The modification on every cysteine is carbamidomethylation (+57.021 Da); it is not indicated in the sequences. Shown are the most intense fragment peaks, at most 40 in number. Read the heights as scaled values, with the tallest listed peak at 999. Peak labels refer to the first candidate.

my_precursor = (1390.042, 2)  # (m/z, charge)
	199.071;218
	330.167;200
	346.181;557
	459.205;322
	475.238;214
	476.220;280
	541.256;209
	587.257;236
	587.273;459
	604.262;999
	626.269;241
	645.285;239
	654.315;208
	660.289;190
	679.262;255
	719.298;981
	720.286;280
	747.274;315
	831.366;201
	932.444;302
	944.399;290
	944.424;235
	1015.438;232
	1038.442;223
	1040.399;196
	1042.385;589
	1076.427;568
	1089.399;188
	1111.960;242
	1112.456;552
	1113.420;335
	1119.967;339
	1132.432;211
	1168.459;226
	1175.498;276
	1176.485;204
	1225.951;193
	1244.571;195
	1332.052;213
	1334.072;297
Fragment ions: 346.181 is y3; 604.262 is y5; 719.298 is y6; 1042.385 is y9; 1113.420 is y10; 1132.432 is y21²⁺; 330.167 is b3; 459.205 is b4; 587.273 is b6; 1076.427 is b11; 1175.498 is b12; 944.399 is y9-H3PO4; 1015.438 is y10-H3PO4; 1244.571 is y12-H3PO4; 720.286 is y13-H2O²⁺; 1111.960 is y22-H3PO4²⁺; 1176.485 is y23-H3PO4²⁺; 199.071 is b2-H2O; 626.269 is b7-H2O; 1112.456 is y22-H3PO4²⁺ M+1
Peptide call: DTLEGAGDTSEVM(ox)DTQAGS(ph)VDEENGR (prob. 90%)
Intensity explained: 63%
From protein: Set1/Ash2 histone methyltransferase complex subunit ASH2 (ASH2L, Q9UBL3)
Measured neutral mass: 2778.069 Da

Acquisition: This one is from Homo sapiens. enzyme=trypsin. Instrument | autoflex.